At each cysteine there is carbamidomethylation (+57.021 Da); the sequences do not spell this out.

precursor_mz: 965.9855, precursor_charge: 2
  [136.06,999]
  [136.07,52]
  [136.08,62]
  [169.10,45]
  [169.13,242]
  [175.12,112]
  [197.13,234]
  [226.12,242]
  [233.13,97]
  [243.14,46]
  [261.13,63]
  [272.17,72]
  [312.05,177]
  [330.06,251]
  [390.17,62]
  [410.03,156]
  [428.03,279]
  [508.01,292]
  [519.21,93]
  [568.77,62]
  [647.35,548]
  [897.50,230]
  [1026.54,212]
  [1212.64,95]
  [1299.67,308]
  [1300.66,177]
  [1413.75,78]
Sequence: M(ox)LEEISSVEHIPEFVR (0.99)
Monoisotopic mass: 1929.9506 Da | Precursor error: +3.0 ppm
Interpreted peaks: y(1) +R = 175.12 | y(5) = 647.35 | y(7) +HI = 897.50 | y(8) +E = 1026.54 | y(10) +SV = 1212.64 | y(11) +S = 1299.67 | b(2) +M(ox)L = 261.13 | b(3) +E = 390.17 | b(4) +E = 519.21 | b(2)-CH4SO = 197.13 | a(2) = 233.13

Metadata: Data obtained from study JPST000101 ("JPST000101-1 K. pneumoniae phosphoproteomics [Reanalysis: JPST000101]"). Sample: Klebsiella pneumoniae. Experimental condition: extract: phosphopeptide enrichment. Protease used: trypsin. These spectra were measured on TripleTOF 5600.